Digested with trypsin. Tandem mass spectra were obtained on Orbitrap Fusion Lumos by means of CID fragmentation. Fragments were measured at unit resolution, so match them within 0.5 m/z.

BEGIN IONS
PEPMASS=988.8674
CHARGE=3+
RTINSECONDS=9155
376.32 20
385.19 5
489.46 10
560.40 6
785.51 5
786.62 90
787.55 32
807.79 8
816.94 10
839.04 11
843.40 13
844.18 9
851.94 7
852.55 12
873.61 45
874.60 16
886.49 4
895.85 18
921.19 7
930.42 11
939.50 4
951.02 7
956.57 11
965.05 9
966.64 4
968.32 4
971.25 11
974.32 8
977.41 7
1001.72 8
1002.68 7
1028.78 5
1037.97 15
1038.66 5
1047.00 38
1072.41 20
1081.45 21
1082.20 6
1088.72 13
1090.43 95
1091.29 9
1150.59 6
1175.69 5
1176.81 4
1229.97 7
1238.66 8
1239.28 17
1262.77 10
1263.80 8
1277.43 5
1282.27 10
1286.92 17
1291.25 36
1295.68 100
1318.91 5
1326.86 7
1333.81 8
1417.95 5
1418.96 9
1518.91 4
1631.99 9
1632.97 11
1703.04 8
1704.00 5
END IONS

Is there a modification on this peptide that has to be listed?
Yes: a TMT 6/10/11-plex tag on K27.

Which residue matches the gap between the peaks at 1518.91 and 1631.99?
Gap 113.08: leucine or isoleucine (L/I), residue mass 113.08.

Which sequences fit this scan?
NAQAPLALTESHLATLASSSQSPEAIK[TMT6plex]
Chance of being right: 99%

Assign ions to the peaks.
376.32 y1 +K[TMT6plex]
489.46 y2 +I
560.40 y3 +A
786.62 y5 +PE
873.61 y6 +S
1001.72 y7 +Q
1088.72 y8 +S
1175.69 y9 +S
1262.77 y10 +S
1333.81 y11 +A
1150.59 y20 2+
951.02 y26 3+
385.19 b4
1417.95 b14
1518.91 b15 +T
1631.99 b16 +L
1703.04 b17 +A
851.94 b17 2+
895.85 b18 2+ +S
1047.00 b21 2+ +SSQ
1090.43 b22 2+ +S
1238.66 b25 2+ +PEA
807.79 b16-H2O 2+
843.40 b17-H2O 2+ or b17-NH3 2+
930.42 b19-H2O 2+ or b19-NH3 2+
1037.97 b21-H2O 2+ or b21-NH3 2+
787.55 y5 M+1
874.60 y6 M+1
1176.81 y9 M+1
1263.80 y10 M+1
1632.97 b16 M+1
1704.00 b17 M+1

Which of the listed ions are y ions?
y1, y2, y3, y5, y6, y7, y8, y9, y10, y11, y20 and y26.

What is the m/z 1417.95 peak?
Assignment for m/z 1417.95: b14, i.e. the first 14 residues (NAQAPLALTESHLA), charge 1+.

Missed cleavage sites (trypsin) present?
Zero missed sites.

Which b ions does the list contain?
b4, b14, b15, b16, b17, b18, b21, b22 and b25.